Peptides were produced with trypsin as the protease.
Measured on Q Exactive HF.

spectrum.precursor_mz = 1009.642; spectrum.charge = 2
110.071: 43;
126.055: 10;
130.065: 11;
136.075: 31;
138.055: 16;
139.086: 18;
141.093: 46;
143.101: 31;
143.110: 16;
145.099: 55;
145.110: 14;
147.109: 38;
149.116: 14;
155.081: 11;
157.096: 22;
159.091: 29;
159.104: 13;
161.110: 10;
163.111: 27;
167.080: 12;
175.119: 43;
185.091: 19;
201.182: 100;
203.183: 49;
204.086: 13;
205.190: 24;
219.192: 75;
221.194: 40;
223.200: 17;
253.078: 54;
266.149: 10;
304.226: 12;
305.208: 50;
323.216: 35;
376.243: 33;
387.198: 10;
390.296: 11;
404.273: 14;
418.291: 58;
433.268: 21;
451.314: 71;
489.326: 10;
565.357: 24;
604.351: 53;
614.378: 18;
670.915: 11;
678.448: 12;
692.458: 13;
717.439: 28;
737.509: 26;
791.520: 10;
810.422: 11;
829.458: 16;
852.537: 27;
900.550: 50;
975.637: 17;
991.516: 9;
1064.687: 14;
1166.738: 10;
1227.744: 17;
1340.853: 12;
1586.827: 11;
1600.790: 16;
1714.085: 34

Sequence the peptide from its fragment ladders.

With a charge of 2+, the precursor at m/z 1009.642 amounts to 2017.269 Da as a neutral molecule.

y series, read from the C-terminus, starting from water plus a proton (19.018):
y1 451.314: +432.296 = K(+304.21)
y2 565.357: +114.043 = N
y3 678.448: +113.091 = L/I
y4 791.520: +113.072 = L/I
y(n) 1166.738: +375.218 = a gap, left open
Between the last y ion and the whole peptide (MH+): 851.54 = a mass that would fit D + K(+304.21), after taking off the terminal +304.21

b series, N-terminal residue first, counted from a proton (1.007):
b1 737.509: +736.502 = K(+304.21) with the terminal +304.21
b2 852.537: +115.028 = D
b4 1064.687: +212.150 = a mass that would fit L/I + V
b5 1227.744: +163.057 = Y

These singly charged ions give only part of the sequence: [iTRAQ8plex]-K[iTRAQ8plex]D(212.150 Da)YLLNK[iTRAQ8plex]. I and L are not distinguished.

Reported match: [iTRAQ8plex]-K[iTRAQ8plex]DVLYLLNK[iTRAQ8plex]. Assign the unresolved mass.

212.150: VL, 212.152 by calculation
Whole peptide: calculated 2017.270 Da, measured 2017.269.

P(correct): 0.99
Peak annotations: 136.075 (immonium Y) | 451.314 (y1) | 565.357 (y2) | 614.378 (b5(2+)) | 670.915 (b6(2+)) | 678.448 (y3) | 737.509 (b1) | 791.520 (y4) | 852.537 (b2) | 1064.687 (b4) | 1166.738 (y7) | 1227.744 (b5) | 1340.853 (b6)